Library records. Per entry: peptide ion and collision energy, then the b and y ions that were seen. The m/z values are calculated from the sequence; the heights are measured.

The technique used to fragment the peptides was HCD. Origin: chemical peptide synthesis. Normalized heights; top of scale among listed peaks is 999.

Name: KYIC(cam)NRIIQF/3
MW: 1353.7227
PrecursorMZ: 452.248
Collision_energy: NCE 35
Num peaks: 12
166.0863 999 y1
292.1656 90 b2
294.1448 30 y2
405.2496 70 b3
418.2158 989 b6(2+)
474.7578 569 b7(2+)
531.2999 270 b8(2+)
595.3292 50 b9(2+)
679.3232 20 b5
835.4243 80 b6
948.5084 80 b7
1063.5717 20 y8

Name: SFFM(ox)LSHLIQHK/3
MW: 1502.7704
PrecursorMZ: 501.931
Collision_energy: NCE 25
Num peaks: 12
147.1128 10 y1
235.1077 150 b2
284.1717 10 y2
388.2323 20 y6(2+)
431.7483 30 y7(2+)
488.2903 40 y8(2+)
525.3143 20 y4
561.8080 140 y9(2+)
635.3423 999 y10(2+)
708.8765 40 y11(2+)
775.4573 50 y6
975.5734 20 y8

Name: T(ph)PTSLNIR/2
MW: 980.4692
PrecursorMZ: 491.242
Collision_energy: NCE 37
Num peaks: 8
175.1190 559 y1
288.2030 160 y2
400.7349 60 y7(2+)
402.2459 759 y3
515.3300 929 y4
602.3621 999 y5
703.4097 410 y6
800.4625 230 y7

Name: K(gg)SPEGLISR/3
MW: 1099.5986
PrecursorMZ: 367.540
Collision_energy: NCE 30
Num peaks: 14
175.1190 280 y1
188.1212 40 y3(2+)
262.1510 599 y2
330.1772 180 b2
375.2350 999 y3
386.2216 90 y7(2+)
427.2299 30 b3
488.3191 130 y4
545.3406 849 y5
556.2725 20 b4
613.2940 180 b5
674.3832 290 y6
726.3781 60 b6
771.4359 60 y7

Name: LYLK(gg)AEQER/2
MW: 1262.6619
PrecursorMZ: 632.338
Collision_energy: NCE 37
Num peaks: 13
175.1190 180 y1
277.1547 320 b2
304.1616 150 y2
432.2201 180 y3
437.7225 90 y6(2+)
494.2645 60 y7(2+)
561.2627 220 y4
575.7962 20 y8(2+)
632.2998 999 y5
703.4138 20 b5
874.4377 539 y6
987.5218 490 y7
1150.5851 80 y8

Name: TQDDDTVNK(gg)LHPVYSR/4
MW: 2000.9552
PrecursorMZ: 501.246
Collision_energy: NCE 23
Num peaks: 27
230.1135 150 b2
311.1714 170 y5(2+)
345.1405 20 b3
379.7008 20 y6(2+)
409.8913 130 y9(3+)
425.2143 40 y3
436.2429 90 y7(2+)
442.9141 60 y10(3+)
460.1674 20 b4
476.5966 80 y11(3+)
514.9390 50 y12(3+)
524.2827 20 y4
553.2812 20 y13(3+)
557.3118 120 y8(2+)
566.2493 20 b9(2+)
575.1943 80 b5
591.6236 430 y14(3+)
614.3333 999 y9(2+)
621.3355 140 y5
634.3098 110 y15(3+)
663.8675 140 y10(2+)
676.2421 180 b6
691.3207 30 b11(2+)
714.3913 50 y11(2+)
758.3944 20 y6
771.9048 30 y12(2+)
775.3104 30 b7

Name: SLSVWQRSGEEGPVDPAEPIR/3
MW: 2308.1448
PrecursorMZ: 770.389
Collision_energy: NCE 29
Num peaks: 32
175.1190 60 y1
201.1234 180 b2
288.1554 110 b3
341.6978 90 y6(2+)
385.2558 150 y3
387.2238 10 b4
399.2112 20 y7(2+)
497.2718 100 y9(2+)
514.2984 30 y4
525.7825 20 y10(2+)
573.3031 20 b5
585.3355 50 y5
658.8151 20 b12(2+)
682.3882 999 y6
707.3415 10 b13(2+)
797.4152 230 y7
804.9025 50 y15(2+)
857.4628 40 b7
868.9318 110 y16(2+)
896.4836 60 y8
961.9714 330 y17(2+)
962.9554 150 b18(2+)
993.5364 80 y9
1001.5163 10 b9
1011.5056 80 y18(2+)
1050.5579 80 y10
1055.0216 320 y19(2+)
1130.5588 50 b10
1179.6005 30 y11
1259.6014 70 b11
1316.6229 130 b12
1627.7711 30 b15

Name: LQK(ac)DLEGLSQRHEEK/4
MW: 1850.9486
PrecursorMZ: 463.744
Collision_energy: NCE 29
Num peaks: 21
147.1128 80 y1
242.1499 140 b2
264.1448 40 b4(2+)
276.1554 80 y2
342.8491 20 y8(3+)
361.8562 50 y9(3+)
405.1980 30 y3
412.2554 100 b3
413.7189 30 b7(2+)
457.2279 290 y7(2+)
513.7700 120 y8(2+)
527.2824 490 b4
537.6093 20 y13(3+)
542.2807 999 y9(2+)
606.8020 320 y10(2+)
640.3665 150 b5
663.3441 50 y11(2+)
698.3580 20 y5
720.8575 30 y12(2+)
826.4305 30 b7
913.4486 50 y7